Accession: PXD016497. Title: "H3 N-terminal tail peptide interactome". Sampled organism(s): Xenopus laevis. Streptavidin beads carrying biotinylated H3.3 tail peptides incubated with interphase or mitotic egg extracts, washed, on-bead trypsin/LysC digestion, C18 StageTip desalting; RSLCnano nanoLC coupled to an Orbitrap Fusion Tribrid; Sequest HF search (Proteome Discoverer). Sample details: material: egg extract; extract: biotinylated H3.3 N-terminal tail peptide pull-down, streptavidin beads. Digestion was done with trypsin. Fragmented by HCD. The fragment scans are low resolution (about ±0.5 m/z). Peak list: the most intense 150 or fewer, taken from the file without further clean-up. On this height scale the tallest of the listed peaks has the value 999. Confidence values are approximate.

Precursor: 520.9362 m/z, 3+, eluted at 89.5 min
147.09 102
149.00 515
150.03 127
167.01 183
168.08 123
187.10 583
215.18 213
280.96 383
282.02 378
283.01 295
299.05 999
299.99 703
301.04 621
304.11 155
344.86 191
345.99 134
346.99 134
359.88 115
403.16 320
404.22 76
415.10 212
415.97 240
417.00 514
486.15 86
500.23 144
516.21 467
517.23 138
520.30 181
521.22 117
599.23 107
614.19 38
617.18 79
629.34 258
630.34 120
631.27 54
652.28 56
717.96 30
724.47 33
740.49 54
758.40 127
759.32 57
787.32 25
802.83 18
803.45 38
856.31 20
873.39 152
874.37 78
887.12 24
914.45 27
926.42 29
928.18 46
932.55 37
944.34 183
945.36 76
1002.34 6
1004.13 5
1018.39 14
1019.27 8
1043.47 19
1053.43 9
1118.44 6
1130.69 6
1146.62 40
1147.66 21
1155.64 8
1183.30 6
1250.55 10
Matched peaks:
| m/z | ion |
|---|---|
| 147.09 | y1 |
| 403.16 | y4 |
| 516.21 | y5 |
| 629.34 | y6 |
| 758.40 | y7 |
| 873.39 | y8 |
| 944.34 | y9 |
| 1043.47 | y10 |
| 1146.62 | y11 |
| 215.18 | b2 |
| 415.10 | b4 |
| 617.18 | b6 |
| 344.86 | b7++ |
| 803.45 | b8 |
| 856.31 | y8-NH3 |
| 926.42 | y9-H2O |
| 500.23 | b5-H2O |
| 599.23 | b6-H2O |
| 187.10 | a2 |
| 404.22 | y4 M+1 |
| 517.23 | y5 M+1 |
| 630.34 | y6 M+1 |
| 759.32 | y7 M+1 |
| 874.37 | y8 M+1 |
| 945.36 | y9 M+1 |
| 1147.66 | y11 M+1 |
Best candidate: TIAECVADELINAAK (firm)
Modifications: none | Elemental formula: C66H113N17O24S | Monoisotopic mass: 1559.7865 Da | Mass error: +0.2 ppm | Explained intensity: 37% | Cleavages seen: 10 of 14 | Order not fixed by the main ion series: T1-I2, A3-E4, N12-A14